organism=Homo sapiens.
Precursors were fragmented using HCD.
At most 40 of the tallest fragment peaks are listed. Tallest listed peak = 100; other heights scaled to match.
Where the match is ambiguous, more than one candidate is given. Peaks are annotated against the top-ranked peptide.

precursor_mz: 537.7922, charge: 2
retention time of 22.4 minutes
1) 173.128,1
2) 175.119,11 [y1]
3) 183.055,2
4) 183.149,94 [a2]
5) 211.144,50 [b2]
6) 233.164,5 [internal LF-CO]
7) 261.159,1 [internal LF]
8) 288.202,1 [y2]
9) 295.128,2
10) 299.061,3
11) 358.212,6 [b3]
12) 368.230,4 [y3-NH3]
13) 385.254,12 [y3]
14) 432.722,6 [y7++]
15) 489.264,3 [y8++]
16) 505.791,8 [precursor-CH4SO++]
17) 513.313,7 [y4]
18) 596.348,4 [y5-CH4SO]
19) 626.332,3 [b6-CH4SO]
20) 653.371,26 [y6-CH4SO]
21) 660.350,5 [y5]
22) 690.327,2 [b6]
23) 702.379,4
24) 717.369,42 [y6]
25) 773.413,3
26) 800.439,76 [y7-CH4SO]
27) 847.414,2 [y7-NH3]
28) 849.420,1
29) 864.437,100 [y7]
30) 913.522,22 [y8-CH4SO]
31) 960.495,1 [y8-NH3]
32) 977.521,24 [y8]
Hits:
1. PLFGM(+15.99)QPIR (0.99)
Formula: C49H79N13O12S; Precursor error: +0.6 ppm; Matched intensity: 97%; Backbone bonds with an ion: 8 of 8; Source protein: Asparagine synthetase [glutamine-hydrolyzing] (ASNS, P08243); Measured neutral mass: 1073.570 Da; Order not shown by the fragments: none